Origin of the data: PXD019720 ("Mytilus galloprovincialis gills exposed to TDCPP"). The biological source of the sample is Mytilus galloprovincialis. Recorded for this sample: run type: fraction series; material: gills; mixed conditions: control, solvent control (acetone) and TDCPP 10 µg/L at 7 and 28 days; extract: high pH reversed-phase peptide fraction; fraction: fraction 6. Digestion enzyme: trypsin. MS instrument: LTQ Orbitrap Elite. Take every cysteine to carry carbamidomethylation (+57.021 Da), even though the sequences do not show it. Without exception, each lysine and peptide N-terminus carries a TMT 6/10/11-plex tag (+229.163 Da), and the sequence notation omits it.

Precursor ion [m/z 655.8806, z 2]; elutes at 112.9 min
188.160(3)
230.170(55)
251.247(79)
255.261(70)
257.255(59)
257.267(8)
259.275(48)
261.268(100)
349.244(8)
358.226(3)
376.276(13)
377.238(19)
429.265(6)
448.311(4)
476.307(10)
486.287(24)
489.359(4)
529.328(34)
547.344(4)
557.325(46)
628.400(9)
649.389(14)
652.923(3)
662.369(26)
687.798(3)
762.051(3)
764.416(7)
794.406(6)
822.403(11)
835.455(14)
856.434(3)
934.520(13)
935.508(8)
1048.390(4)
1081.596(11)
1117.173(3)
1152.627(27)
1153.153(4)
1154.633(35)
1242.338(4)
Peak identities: 376.28 y1, 489.36 y2, 649.39 y3, 764.42 y4, 835.46 y5, 934.52 y6, 377.24 b1, 476.31 b2, 547.34 b3, 662.37 b4, 822.40 b5, 529.33 b3-18, 349.24 a1, 448.31 a2, 794.41 a5, 230.17 tag ion
Ranking:
1. FVADCIK (almost certain)
Molecular formula: C54[13C]8H101N11[15N]2O15S
Calculated monoisotopic mass: 1309.7470 Da
Precursor mass error: -0.3 ppm